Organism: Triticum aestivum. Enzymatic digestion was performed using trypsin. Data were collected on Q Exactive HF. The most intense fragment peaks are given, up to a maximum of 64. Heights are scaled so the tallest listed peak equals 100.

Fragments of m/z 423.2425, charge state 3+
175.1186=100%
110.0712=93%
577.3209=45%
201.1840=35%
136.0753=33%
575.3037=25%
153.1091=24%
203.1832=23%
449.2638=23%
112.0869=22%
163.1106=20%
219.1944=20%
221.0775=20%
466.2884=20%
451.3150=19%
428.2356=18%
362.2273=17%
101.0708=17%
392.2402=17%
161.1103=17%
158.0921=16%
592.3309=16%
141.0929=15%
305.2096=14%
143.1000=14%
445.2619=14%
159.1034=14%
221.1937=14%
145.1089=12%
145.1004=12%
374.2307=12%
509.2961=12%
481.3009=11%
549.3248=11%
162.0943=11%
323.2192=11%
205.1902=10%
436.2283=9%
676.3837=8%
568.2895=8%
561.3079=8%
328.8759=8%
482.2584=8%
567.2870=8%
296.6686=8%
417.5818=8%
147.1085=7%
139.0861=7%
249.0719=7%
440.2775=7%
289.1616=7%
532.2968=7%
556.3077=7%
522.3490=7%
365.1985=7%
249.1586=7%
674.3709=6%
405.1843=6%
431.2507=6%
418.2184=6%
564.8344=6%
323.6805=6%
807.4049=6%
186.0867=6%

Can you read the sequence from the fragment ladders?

With m/z 423.2425 and charge 3+, the precursor has a neutral mass of 1266.706 Da.

With water plus a proton (19.018) as the starting point, the y ladder from the C-terminus reads:
y1 175.1186: +156.1008 = R
y(n) 445.2619: +270.1433 = a gap that fits N + R (order open)
y(n) 592.3309: +147.0690 = F
Subtract the last y ion from the whole peptide (MH+): 675.38 = a gap (residues unknown)

b series | from N-terminus | start H+ (1.007):
b1 392.2402: +391.2329 = S with the terminal +304.21
b2 449.2638: +57.0236 = G
b3 577.3209: +128.0571 = Q
b4 676.3837: +99.0628 = V

Result: [iTRAQ8plex]-SGQVF(270.1433 Da)R, incomplete where a mass is shown.

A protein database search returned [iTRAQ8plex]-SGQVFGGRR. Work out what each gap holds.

Gap 270.1433 -> GGR (270.144)
The whole peptide comes to 1266.710 Da, against 1266.706 measured.

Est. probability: 0.99
Identified fragments: y1 175.1186; y4 445.2619; y5 592.3309; y5²⁺ 296.6686; b1 392.2402; b2 449.2638; b3 577.3209; b4 676.3837; y1-NH3 158.0921; y4-NH3 428.2356; y5-NH3 575.3037; y6-NH3 674.3709; b2-H2O 431.2507; a3 549.3248; FGGR internal 418.2184; Q immonium 101.0708; R-NH3 immonium 112.0869; intact tag 305.2096